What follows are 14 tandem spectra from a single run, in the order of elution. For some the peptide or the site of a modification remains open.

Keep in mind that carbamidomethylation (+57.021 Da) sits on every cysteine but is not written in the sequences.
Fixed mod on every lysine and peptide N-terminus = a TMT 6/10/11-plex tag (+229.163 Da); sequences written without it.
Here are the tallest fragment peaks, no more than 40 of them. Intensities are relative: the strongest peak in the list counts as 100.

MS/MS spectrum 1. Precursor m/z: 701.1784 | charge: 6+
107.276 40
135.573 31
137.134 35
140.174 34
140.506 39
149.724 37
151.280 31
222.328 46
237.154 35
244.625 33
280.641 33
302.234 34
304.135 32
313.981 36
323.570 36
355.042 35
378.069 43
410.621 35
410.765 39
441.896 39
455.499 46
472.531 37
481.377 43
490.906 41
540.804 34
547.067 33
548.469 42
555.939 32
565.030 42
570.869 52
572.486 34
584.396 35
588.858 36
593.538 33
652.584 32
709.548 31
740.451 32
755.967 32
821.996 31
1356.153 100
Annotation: none
Peptide call: unassigned

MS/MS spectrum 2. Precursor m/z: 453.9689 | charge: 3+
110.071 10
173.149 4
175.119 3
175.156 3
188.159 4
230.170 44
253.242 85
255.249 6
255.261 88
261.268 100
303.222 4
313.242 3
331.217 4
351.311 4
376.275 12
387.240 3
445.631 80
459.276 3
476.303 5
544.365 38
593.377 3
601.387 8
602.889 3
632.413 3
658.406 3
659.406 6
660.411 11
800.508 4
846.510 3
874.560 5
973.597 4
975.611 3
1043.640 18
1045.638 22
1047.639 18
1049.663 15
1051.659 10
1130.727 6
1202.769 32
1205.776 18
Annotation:
  376.275 y1
  544.365 y3
  331.217 b1
  459.276 b3
  303.222 a1
  230.170 intact tag
Peptide call: TAGKPAK - tentative, 40%

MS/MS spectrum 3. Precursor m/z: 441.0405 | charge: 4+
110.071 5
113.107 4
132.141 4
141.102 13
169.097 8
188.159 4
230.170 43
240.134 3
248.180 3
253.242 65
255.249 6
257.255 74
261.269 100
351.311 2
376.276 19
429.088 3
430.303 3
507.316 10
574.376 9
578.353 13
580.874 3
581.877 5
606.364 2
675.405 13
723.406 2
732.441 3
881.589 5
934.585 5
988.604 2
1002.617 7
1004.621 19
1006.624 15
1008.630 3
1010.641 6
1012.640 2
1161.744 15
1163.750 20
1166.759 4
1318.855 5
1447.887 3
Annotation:
  376.276 y1
  574.376 y3
  230.170 intact tag
Peptide call: EKGGKTPK - tentative, 40%

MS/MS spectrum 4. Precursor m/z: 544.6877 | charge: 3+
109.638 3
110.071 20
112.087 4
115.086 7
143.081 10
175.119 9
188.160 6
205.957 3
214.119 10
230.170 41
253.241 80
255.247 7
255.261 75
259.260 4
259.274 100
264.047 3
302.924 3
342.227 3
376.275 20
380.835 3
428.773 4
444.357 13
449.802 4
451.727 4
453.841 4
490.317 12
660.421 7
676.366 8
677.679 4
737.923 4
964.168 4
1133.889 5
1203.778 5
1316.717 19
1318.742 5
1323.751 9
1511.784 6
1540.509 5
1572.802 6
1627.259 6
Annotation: none
Peptide call: not identified

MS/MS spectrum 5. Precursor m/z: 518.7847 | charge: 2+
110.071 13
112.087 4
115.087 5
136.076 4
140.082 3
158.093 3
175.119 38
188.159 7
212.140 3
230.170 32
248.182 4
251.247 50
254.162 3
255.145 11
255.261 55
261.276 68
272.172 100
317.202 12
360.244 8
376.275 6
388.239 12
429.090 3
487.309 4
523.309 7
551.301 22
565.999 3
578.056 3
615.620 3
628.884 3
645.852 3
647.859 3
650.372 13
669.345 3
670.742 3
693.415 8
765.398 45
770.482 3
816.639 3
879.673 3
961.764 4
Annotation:
  175.119 y1
  272.172 y2
  317.202 b1
  388.239 b2
  551.301 b3
  650.372 b4
  765.398 b5
  158.093 y1-NH3
  254.162 y2-H2O
  255.145 y2-NH3
  360.244 a2
  523.309 a3
  112.087 Imm-R-NH3
  136.076 Imm-Y
  230.170 intact tag
Peptide call: SAYVDPR - good, 90%
Residues whose order the peaks leave open: none

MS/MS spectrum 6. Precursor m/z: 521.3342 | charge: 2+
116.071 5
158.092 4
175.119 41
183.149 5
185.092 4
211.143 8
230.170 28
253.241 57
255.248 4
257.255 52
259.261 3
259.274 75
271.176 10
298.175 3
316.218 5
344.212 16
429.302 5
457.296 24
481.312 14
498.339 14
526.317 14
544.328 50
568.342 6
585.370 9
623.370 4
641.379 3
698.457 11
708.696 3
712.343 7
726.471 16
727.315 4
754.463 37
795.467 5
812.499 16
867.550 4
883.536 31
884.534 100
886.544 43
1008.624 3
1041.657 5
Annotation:
  175.119 y1
  498.339 y4
  585.370 y5
  698.457 y6
  344.212 b1
  457.296 b2
  544.328 b3
  641.379 b4
  754.463 b5
  867.550 b6
  158.092 y1-NH3
  271.176 y2-NH3
  481.312 y4-NH3
  568.342 y5-NH3
  526.317 b3-H2O
  623.370 b4-H2O
  316.218 a1
  429.302 a2
  726.471 a5
  1041.657 prec
  298.175 internal ISP
  230.170 intact tag
Peptide call: NISPLIR - good, 95%
Residues whose order the peaks leave open: none

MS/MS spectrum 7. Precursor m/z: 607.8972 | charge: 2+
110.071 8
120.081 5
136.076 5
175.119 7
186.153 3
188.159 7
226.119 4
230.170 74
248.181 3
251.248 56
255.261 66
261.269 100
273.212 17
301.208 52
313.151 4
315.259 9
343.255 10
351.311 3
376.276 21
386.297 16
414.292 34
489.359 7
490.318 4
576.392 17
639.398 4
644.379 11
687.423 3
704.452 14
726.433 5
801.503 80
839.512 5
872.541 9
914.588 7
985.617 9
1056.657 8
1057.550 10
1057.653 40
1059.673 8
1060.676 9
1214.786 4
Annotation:
  376.276 y1
  489.359 y2
  576.392 y3
  704.452 y4
  801.503 y5
  914.588 y6
  301.208 b1
  414.292 b2
  639.398 b4
  726.433 b5
  839.512 b6
  687.423 y4-NH3
  273.212 a1
  386.297 a2
  1214.786 prec
  313.151 internal PQS
  230.170 intact tag
Peptide call: ALPQSLK - good, 95%
Residues whose order the peaks leave open: none

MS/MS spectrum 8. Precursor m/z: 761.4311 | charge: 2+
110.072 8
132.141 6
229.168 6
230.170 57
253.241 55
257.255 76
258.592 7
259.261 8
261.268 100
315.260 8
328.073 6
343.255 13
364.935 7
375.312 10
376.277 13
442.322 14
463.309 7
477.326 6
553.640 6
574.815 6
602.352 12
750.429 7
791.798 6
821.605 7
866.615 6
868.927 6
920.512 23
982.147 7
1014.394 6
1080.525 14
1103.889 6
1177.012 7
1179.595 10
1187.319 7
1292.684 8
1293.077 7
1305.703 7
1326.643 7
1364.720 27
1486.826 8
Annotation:
  376.277 y1
  463.309 y2
  920.512 y6
  1080.525 y7
  1179.595 y8
  343.255 b1
  442.322 b2
  602.352 b3
  315.260 a1
  230.170 intact tag
Peptide call: LVCPTCVSK - fair, 80%

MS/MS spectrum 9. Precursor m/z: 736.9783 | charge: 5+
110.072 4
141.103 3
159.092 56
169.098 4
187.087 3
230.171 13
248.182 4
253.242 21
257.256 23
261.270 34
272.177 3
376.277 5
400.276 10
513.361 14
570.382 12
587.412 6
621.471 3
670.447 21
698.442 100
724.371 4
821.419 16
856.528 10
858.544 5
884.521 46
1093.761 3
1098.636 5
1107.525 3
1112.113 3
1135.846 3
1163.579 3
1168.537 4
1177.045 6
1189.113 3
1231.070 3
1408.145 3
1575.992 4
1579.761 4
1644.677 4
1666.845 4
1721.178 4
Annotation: none
Peptide call: unknown

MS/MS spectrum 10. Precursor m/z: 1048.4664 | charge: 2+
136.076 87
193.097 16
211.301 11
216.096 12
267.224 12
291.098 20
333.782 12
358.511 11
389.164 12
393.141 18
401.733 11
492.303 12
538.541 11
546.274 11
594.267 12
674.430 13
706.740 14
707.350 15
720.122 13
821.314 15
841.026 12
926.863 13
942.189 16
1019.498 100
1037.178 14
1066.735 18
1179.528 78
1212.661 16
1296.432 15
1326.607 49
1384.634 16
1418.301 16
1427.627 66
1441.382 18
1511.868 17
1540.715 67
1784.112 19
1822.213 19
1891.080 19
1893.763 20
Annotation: none
Peptide call: no confident match

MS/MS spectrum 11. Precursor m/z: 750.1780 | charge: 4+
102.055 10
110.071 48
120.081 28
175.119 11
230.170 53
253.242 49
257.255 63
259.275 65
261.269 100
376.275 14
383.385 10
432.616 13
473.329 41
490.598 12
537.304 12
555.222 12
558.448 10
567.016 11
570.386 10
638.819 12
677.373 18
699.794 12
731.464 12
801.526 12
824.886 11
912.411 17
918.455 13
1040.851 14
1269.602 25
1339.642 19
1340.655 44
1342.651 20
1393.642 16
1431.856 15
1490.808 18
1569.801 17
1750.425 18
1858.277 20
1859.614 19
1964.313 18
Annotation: none
Peptide call: none found

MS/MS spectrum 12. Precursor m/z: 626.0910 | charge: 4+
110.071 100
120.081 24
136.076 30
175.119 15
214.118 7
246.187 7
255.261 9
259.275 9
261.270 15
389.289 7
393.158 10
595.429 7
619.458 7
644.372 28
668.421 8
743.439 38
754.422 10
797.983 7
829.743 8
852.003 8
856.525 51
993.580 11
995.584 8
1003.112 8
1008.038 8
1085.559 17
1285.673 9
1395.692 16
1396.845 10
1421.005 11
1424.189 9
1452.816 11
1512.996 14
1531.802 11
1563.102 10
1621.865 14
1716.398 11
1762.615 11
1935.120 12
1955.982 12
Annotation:
  175.119 y1
  644.372 y5
  743.439 y6
  856.525 y7
  993.580 y8
  1085.559 b7
  1395.692 b9
  214.118 internal VN
  110.071 Imm-H
  120.081 Imm-F
  136.076 Imm-Y
Peptide call: RQQDAQEYFLHLVNLLER - good, 90%
Residues whose order the peaks leave open: R1-E7, Y8-F9, N14-E17

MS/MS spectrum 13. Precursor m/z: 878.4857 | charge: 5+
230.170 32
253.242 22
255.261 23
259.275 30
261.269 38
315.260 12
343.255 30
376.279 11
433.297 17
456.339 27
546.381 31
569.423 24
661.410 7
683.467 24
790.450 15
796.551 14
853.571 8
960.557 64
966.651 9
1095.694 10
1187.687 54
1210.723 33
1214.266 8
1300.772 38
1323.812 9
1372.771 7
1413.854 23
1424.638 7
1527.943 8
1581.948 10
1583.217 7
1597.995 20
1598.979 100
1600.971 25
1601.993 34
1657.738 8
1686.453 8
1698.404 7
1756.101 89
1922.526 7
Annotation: none
Peptide call: unknown

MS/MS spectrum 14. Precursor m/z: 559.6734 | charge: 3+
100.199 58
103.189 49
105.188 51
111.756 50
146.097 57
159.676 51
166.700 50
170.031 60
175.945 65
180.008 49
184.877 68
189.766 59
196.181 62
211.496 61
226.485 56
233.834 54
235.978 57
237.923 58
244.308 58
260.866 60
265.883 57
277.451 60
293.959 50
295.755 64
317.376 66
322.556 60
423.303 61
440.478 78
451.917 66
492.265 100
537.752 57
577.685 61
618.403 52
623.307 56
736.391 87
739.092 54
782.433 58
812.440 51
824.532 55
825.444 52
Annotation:
  618.403 y3
  492.265 b2
  623.307 b3
  736.391 b4
Peptide call: FDMIIPILEK - good, 90%
Residues whose order the peaks leave open: F1-D2, I5-I7, L8-K10

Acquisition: Sample: Mytilus galloprovincialis. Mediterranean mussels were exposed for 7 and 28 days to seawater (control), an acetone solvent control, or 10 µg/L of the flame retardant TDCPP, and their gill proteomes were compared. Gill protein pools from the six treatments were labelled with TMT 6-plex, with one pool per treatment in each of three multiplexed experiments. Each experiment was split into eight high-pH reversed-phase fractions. Experimental condition: run type: fraction series; material: gills; mixed conditions: control, solvent control (acetone) and TDCPP 10 µg/L at 7 and 28 days; extract: high pH reversed-phase peptide fraction; fraction: fraction 7. The protease here was trypsin. Acquisition was done on LTQ Orbitrap Elite.